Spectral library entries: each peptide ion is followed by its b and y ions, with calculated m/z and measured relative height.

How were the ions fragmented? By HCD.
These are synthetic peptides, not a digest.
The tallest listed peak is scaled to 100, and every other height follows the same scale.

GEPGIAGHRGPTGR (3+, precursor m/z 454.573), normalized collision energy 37
175.119/6.0 [y1] 187.071/8.0 [b2]
232.140/1.0 [y2] 322.185/1.0 [y6 2+]
390.715/4.0 [y7 2+] 419.226/13.0 [y8 2+]
430.241/2.0 [y4] 454.744/41.0 [y9 2+]
487.262/15.0 [y5] 511.286/20.0 [y10 2+]
539.797/100.0 [y11 2+] 588.323/47.0 [y12 2+]

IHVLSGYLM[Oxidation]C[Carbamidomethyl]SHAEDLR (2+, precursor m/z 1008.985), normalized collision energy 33
175.119/15.0 [y1] 251.150/100.0 [b2]
288.203/54.7 [y2] 350.219/82.8 [b3]
463.303/9.3 [b4] 603.310/5.4 [y5]
770.420/7.7 [b7] 827.401/11.0 [y7]

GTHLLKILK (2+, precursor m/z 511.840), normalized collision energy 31
147.113/51.0 [y1] 159.076/4.0 [b2]
260.197/34.0 [y2] 296.135/51.0 [b3]
325.703/1.0 [b6 2+] 373.281/13.0 [y3]
382.245/10.0 [b7 2+] 409.219/35.0 [b4]
432.805/100.0 [y7 2+] 438.787/7.0 [b8 2+]
483.329/10.0 [y8 2+] 501.376/17.0 [y4]
522.303/32.0 [b5] 614.460/42.0 [y5]
650.398/11.0 [b6] 727.544/51.0 [y6]
763.482/27.0 [b7] 864.603/11.0 [y7]
876.567/19.0 [b8]

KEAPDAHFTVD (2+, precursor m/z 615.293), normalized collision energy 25
134.045/2.0 [y1] 233.113/17.0 [y2]
258.145/6.0 [b2] 329.182/21.0 [b3]
334.161/11.0 [y3] 375.182/17.0 [b7 2+]
448.717/25.0 [b8 2+] 451.206/1.0 [y8 2+]
481.229/11.0 [y4] 486.725/1.0 [y9 2+]
499.241/100.0 [b9 2+] 541.262/15.0 [b5]
548.775/81.0 [b10 2+] 612.299/7.0 [b6]
618.288/8.0 [y5] 689.325/8.0 [y6]
749.358/15.0 [b7] 896.426/12.0 [b8]
901.405/14.0 [y8] 972.442/15.0 [y9]
997.474/5.0 [b9] 1101.485/8.0 [y10]